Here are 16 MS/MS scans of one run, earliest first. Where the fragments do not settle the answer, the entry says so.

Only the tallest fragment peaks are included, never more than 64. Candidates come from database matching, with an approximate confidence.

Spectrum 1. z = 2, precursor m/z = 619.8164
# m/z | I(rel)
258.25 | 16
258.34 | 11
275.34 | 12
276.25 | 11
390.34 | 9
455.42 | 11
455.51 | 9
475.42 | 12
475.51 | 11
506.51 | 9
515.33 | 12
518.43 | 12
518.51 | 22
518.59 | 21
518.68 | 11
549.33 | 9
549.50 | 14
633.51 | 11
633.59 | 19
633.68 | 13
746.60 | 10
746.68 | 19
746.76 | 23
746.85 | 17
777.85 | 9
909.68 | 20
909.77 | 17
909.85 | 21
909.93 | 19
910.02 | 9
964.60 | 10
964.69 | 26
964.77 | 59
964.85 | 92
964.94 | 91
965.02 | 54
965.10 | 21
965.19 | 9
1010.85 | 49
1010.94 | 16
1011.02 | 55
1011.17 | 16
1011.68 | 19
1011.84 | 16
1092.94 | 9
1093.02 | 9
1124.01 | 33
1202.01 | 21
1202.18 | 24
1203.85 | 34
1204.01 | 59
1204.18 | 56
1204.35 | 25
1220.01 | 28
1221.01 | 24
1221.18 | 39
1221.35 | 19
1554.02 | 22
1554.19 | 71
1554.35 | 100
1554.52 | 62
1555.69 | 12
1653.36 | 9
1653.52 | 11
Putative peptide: DLTYIDKDQK (prob. 90%)
Molecular formula: C54H87N13O20
Ion assignments: 275.34: y2, 390.34: y3, 455.51: y7²⁺, 475.42: b4-H2O, 518.51: y4, 633.59: y5, 746.76: y6, 909.85: y7, 964.85: b8, 1010.85: y8, 1092.94: b9, 1124.01: y9

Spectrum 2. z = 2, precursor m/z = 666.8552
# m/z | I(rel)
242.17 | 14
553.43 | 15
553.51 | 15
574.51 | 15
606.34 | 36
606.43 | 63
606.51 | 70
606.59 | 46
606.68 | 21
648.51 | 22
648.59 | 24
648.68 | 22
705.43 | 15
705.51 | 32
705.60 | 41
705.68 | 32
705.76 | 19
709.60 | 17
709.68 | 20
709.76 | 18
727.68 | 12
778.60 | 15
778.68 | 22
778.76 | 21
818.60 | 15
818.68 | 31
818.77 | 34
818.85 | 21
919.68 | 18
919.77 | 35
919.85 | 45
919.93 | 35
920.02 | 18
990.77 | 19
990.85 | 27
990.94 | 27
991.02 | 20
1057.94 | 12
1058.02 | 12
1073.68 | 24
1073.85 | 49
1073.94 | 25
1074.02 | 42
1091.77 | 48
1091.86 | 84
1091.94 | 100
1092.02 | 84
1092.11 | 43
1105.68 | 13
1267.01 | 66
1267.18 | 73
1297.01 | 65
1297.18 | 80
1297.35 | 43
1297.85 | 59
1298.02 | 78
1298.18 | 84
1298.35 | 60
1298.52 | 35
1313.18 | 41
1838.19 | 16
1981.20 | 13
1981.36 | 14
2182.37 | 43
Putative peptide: LQTATLVSQDEK (prob. 90%)
Molecular formula: C56H97N15O22
Ion assignments: 242.17: b2, 606.51: y5, 705.60: y6, 709.68: b7-H2O, 727.68: b7, 818.77: y7, 919.85: y8, 990.85: y9, 1058.02: b10, 1073.94: y10-H2O, 1091.94: y10

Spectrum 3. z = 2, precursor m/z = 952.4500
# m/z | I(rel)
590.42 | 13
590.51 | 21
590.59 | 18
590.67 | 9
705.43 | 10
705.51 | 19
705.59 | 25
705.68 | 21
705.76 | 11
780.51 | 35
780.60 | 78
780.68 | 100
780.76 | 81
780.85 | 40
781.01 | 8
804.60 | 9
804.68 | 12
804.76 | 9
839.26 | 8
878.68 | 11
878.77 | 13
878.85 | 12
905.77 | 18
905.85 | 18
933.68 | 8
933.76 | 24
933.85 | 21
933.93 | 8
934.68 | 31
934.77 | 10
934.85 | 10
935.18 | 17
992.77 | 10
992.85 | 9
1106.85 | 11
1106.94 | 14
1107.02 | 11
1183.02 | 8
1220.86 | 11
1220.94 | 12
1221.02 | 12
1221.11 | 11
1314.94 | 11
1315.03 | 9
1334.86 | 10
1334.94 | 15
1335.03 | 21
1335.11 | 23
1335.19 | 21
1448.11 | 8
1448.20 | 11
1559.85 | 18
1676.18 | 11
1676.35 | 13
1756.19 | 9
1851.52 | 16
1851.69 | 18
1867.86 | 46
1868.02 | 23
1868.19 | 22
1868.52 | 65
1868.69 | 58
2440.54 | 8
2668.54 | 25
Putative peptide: LNNN[Deamidated]LNNNSTVDSEINK (prob. 30%); alternatively LNNNLN[Deamidated]NNSTVDSEINK (prob. 20%); alternatively LNNNLNN[Deamidated]NSTVDSEINK (prob. 15%); alternatively LNNNLNNN[Deamidated]STVDSEINK (prob. 10%)
Ion assignments (first sequence): 590.51: y5, 705.59: y6, 780.68: b7-H2O, 804.68: y7, 839.26: y15²⁺, 905.77: y8, 992.77: y9, 1106.94: y10, 1183.02: b11-NH3, 1220.94: y11, 1314.94: b12, 1335.11: y12, 1448.20: y13

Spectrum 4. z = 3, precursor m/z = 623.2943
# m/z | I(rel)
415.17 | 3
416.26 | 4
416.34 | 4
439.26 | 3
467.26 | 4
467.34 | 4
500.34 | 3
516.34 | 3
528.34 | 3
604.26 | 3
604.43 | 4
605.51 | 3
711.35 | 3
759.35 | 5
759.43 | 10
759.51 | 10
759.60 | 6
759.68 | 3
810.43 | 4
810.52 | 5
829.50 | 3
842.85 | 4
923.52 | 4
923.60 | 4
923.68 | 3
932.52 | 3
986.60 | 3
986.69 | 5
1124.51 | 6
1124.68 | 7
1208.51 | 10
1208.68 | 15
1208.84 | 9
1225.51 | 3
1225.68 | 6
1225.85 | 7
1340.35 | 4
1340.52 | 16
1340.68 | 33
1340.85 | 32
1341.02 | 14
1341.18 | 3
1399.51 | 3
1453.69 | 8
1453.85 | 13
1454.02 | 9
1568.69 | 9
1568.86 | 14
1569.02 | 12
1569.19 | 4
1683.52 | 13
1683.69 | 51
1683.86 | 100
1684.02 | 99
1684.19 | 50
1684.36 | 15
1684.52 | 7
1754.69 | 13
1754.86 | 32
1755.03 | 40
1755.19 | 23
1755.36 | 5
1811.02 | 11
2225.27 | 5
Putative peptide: no confident match

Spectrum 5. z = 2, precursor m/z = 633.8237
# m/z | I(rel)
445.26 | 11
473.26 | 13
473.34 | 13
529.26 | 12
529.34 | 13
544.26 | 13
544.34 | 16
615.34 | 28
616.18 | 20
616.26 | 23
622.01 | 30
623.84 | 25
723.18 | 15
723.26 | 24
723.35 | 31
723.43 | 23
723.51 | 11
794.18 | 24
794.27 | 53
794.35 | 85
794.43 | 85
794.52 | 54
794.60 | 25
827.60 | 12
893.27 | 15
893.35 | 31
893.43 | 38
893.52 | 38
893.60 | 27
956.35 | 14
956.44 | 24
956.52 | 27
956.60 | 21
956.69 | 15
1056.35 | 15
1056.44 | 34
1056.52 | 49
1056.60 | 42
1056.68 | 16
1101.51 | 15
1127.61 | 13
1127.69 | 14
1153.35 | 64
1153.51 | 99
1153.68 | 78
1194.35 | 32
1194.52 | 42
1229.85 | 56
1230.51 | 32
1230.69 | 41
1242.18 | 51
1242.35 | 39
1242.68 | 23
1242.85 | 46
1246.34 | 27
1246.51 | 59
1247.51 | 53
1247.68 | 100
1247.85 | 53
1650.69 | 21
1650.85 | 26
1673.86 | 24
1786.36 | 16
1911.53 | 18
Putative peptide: LPYVAVC[Carbamidomethyl]DTTK (prob. 90%)
Molecular formula: C56H91N13O18S
Ion assignments: 445.26: a4, 473.34: b4, 544.34: b5, 615.34: a6, 723.35: y6, 794.35: y7, 893.43: y8, 1056.52: y9, 1153.51: y10

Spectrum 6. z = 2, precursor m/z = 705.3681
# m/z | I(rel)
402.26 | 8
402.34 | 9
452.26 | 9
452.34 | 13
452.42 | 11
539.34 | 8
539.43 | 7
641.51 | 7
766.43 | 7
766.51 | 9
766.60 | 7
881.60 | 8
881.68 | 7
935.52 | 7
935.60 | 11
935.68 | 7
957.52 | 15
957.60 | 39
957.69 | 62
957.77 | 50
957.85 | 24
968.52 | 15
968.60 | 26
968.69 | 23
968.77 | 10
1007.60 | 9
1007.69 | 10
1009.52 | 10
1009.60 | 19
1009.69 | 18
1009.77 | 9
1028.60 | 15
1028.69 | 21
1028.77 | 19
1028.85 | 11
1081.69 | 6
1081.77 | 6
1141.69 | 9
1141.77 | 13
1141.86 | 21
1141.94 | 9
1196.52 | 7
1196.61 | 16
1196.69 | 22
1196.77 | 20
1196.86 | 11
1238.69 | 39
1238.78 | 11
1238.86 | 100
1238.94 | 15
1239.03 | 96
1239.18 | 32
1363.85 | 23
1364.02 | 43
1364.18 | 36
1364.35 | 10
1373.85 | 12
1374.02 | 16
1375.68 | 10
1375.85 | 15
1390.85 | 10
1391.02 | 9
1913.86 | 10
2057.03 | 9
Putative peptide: SSILNEYQTNIK (prob. 30%)
Ion assignments: 766.51: y6, 935.60: b8, 1009.60: y8

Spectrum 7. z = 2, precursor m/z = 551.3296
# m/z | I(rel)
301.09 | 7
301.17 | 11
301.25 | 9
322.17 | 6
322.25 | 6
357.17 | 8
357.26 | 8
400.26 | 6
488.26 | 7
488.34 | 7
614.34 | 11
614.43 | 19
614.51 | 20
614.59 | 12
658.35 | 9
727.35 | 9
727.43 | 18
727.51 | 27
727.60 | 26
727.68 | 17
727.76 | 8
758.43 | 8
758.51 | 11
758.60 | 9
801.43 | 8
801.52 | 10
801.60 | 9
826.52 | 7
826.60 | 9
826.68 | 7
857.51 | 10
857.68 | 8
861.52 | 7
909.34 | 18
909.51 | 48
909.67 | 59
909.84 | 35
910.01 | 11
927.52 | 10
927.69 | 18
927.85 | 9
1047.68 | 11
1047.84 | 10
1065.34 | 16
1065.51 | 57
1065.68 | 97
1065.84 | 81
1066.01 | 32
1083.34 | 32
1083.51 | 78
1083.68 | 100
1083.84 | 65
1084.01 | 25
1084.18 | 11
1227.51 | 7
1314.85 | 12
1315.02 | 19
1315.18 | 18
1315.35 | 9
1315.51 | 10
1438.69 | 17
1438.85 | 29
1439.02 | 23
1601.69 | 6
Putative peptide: SSTVLTLVGPK (prob. 85%)
Molecular formula: C49H88N12O16
Ion assignments: 301.17: y3, 357.17: b4-H2O, 400.26: y4, 488.26: b5, 614.51: y6, 727.51: y7, 801.52: b8, 826.60: y8, 927.69: y9

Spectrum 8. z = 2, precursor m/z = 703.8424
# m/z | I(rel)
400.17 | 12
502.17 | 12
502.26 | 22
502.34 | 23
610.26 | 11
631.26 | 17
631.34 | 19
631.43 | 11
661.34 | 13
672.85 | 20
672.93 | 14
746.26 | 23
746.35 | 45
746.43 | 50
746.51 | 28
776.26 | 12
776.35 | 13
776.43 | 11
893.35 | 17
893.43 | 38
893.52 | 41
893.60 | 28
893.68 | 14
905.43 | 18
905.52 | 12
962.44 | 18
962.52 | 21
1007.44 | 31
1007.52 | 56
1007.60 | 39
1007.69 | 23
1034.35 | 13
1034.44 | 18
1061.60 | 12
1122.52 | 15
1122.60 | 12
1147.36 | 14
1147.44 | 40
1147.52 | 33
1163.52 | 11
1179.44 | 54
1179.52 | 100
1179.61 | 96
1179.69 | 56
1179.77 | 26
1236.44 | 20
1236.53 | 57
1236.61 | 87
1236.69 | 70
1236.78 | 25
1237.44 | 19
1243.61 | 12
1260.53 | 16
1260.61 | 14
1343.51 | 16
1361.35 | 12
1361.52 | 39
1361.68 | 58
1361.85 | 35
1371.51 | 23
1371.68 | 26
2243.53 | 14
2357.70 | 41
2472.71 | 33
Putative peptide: [Carbamidomethyl]-LGGDNFDEEIIK (prob. 85%)
Molecular formula: C61H95N15O23
Ion assignments: 400.17: b4, 502.34: y4, 631.34: y5, 661.34: b6, 746.43: y6, 776.35: b7, 893.52: y7, 905.43: b8, 1007.52: y8, 1034.44: b9, 1122.52: y9, 1147.44: b10, 1179.52: y10, 1236.61: y11, 1243.61: b11-NH3, 1260.53: b11

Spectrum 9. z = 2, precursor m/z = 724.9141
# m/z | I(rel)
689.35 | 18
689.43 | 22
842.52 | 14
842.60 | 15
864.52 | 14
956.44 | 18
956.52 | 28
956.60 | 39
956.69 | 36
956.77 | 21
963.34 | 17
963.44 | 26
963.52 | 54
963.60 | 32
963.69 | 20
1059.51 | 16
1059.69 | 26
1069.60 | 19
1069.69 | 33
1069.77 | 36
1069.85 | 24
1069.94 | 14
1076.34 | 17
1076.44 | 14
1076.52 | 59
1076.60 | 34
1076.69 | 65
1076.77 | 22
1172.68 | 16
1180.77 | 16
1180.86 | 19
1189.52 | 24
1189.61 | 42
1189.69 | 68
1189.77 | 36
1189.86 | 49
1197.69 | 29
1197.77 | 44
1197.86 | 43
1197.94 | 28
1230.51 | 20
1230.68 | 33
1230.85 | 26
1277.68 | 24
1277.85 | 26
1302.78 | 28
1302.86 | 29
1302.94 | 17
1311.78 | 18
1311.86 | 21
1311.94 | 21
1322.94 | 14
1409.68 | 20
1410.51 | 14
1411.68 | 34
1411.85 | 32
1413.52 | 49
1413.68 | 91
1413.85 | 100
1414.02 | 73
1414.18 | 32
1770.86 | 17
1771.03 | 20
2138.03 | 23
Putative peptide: HNQLNDQILLIK (prob. 90%)
Molecular formula: C64H109N19O19
Ion assignments: 842.60: y7, 956.60: y8, 963.52: b8, 1059.69: b9-NH3, 1069.77: y9, 1076.69: b9, 1172.68: b10-NH3, 1180.77: y10-NH3, 1189.69: b10, 1197.77: y10, 1302.86: b11, 1311.86: y11

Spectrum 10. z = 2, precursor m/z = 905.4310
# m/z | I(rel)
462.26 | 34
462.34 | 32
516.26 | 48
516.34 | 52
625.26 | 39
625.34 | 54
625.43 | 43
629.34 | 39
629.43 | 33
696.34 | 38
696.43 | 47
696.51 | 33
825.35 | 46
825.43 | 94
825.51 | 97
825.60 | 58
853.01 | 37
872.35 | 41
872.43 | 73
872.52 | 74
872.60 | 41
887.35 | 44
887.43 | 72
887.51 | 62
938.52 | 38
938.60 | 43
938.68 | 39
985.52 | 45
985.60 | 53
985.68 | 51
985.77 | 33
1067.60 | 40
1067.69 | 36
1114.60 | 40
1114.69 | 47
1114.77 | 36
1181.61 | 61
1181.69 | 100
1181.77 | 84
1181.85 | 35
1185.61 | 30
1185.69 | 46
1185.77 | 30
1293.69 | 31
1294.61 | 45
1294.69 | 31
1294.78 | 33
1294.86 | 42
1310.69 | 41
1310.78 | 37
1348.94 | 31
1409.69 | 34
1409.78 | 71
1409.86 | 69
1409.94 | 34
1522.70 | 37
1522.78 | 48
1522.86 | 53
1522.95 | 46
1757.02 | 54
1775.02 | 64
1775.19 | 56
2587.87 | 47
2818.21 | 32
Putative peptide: [Carbamidomethyl]-TELDINEIEAYNSNK (prob. 70%)
Ion assignments: 462.26: y4, 516.34: b4, 625.34: y5, 629.34: b5, 696.43: y6, 825.51: y7, 872.52: b7, 938.60: y8, 985.60: b8, 1067.60: y9, 1114.69: b9, 1181.69: y10, 1185.69: b10, 1294.61: y11, 1409.78: y12, 1522.86: y13

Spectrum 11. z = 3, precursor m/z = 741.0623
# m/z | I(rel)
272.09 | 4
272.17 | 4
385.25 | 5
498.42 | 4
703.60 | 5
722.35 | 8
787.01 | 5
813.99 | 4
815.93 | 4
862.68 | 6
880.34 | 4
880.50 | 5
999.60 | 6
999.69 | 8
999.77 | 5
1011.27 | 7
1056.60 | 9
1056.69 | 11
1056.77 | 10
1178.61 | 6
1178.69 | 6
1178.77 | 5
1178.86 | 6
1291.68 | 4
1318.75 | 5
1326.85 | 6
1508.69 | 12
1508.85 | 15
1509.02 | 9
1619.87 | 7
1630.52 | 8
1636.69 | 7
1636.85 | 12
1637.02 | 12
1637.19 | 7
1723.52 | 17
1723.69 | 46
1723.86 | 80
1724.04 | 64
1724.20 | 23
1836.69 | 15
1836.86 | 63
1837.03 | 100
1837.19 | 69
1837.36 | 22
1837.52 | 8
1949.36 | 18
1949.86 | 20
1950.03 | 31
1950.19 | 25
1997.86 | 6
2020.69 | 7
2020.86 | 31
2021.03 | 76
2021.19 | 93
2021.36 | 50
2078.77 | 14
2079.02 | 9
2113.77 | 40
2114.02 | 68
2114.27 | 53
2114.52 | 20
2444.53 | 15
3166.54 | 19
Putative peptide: unassigned

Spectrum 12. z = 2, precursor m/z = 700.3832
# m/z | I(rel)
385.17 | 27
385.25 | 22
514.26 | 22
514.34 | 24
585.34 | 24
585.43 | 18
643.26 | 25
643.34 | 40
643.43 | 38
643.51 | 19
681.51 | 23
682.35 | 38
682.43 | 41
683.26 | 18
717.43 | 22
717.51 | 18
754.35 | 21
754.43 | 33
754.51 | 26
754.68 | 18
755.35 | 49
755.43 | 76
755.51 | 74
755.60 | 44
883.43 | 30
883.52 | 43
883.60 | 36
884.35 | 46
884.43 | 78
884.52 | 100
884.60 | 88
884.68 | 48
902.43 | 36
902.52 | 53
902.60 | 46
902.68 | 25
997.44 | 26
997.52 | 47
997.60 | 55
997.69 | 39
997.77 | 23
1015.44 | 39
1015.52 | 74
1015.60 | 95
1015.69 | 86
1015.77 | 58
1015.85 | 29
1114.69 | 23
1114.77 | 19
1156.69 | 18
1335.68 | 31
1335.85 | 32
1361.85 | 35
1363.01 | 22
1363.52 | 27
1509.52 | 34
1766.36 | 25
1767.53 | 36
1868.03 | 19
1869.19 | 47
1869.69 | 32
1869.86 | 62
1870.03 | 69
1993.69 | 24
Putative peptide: [Carbamidomethyl]-NNVISMVVEIPK (prob. 30%)
Ion assignments: 385.17: b3, 585.34: b5 or y5, 902.52: y8, 1015.60: y9, 1114.69: y10, 1156.69: b10

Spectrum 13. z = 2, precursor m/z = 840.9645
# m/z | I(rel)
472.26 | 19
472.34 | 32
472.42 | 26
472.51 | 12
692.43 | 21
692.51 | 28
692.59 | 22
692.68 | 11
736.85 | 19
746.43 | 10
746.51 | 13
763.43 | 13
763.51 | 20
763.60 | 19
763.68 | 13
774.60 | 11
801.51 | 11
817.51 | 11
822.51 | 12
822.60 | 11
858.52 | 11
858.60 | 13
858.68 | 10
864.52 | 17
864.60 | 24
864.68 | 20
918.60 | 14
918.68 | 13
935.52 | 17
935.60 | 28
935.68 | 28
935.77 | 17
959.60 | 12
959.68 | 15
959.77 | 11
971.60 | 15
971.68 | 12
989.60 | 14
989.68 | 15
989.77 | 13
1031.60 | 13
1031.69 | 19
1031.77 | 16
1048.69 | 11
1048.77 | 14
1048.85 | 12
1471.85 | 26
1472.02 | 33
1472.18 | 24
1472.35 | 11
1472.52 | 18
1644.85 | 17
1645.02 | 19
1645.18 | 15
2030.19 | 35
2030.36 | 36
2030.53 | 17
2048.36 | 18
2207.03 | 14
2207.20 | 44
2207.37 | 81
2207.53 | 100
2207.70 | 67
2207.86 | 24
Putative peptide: YNLELIATAPSVVYK (prob. 90%)
Molecular formula: C79H125N17O23
Ion assignments: 692.51: y6, 746.51: b6, 763.51: y7, 817.51: b7, 864.60: y8, 918.60: b8, 935.60: y9, 971.60: b9-H2O, 989.68: b9, 1031.69: y10-NH3, 1048.77: y10

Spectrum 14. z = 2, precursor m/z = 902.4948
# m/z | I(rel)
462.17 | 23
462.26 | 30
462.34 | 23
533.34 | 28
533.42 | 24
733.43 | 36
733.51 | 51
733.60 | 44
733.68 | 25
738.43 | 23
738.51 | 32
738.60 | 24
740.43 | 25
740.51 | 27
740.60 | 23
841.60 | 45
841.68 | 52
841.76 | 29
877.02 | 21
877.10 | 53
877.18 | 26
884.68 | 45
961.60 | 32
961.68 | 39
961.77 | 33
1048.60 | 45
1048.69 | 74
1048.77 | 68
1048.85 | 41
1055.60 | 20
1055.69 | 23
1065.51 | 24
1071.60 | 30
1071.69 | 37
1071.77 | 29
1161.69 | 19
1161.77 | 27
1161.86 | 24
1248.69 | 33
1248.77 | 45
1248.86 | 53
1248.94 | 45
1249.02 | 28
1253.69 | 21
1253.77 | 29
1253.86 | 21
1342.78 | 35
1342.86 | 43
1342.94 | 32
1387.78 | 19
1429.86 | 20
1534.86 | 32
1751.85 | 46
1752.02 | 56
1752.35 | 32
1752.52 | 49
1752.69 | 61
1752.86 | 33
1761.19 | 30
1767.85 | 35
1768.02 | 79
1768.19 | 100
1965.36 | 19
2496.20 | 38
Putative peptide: [Carbamidomethyl]-ASVGAISLSDISLASTVR (prob. 35%)
Ion assignments: 462.26: y4, 533.34: y5, 733.51: y7, 738.51: b8-H2O, 961.68: y9, 1048.69: y10, 1071.69: b11, 1161.77: y11, 1248.86: y12, 1253.77: b13-H2O, 1342.86: b14, 1429.86: b15

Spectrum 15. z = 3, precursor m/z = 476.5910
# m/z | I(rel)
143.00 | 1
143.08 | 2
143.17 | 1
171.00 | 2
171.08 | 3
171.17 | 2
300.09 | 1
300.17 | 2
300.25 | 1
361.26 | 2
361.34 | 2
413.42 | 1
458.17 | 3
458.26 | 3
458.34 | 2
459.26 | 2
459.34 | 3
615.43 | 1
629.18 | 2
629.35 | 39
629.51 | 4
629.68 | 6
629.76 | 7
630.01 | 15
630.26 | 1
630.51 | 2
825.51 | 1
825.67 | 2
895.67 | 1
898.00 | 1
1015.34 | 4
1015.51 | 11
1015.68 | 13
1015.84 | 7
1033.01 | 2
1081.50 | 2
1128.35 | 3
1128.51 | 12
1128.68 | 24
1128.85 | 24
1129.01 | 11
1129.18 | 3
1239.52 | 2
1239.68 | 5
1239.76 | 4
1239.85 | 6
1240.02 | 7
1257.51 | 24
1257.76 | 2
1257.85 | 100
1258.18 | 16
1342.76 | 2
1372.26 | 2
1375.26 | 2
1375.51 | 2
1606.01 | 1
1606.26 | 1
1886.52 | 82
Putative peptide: unassigned

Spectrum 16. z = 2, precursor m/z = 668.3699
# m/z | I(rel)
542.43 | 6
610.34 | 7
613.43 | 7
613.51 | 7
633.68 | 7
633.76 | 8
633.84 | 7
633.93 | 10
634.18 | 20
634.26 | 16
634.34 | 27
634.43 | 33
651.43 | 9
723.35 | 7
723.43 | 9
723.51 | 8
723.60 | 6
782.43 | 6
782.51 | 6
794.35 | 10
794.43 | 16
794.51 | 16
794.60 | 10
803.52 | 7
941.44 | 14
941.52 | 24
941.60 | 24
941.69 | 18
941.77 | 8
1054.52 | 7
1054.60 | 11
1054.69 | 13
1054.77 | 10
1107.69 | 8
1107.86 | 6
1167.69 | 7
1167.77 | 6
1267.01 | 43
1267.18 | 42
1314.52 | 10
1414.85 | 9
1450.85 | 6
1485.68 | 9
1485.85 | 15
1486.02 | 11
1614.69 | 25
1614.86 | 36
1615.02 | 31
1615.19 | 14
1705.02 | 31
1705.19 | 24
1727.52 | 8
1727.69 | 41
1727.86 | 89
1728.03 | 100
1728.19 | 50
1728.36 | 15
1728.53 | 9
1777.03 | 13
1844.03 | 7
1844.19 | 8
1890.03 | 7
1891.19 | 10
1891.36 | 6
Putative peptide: PAILFAINDFSK (prob. 90%)
Molecular formula: C64H98N14O17
Ion assignments: 542.43: b5, 610.34: y5, 613.43: b6, 723.43: y6, 794.43: y7, 941.52: y8, 1054.69: y9, 1167.69: y10

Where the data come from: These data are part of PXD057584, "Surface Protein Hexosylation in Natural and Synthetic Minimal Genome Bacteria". The study's record names Mycoplasmoides genitalium G37 and Mycoplasma mycoides subsp. capri str. GM12. The study tests whether the surface protein hexosylation system, which uses hexoses cleaved from exogenous oligosaccharides, is conserved in minimal-genome mycoplasmas, including the synthetic minimal bacterium JCVI-Syn3A. Membrane-enriched proteins were digested and analysed by LC-MS/MS to find hexosylated peptides and sites. Sample details: strain: JCVI-Syn3A; material: membrane-enriched cell fraction; genotype: synthetic minimal genome; medium: SP4 medium with 3 mg/mL maltose; time: stationary phase; extract: trypsin/Lys-C digest, C18 cleanup. Digestion was done with trypsin. The instrument in this experiment was LTQ Orbitrap Velos Pro. Expect fragment mass errors of up to 0.5 m/z.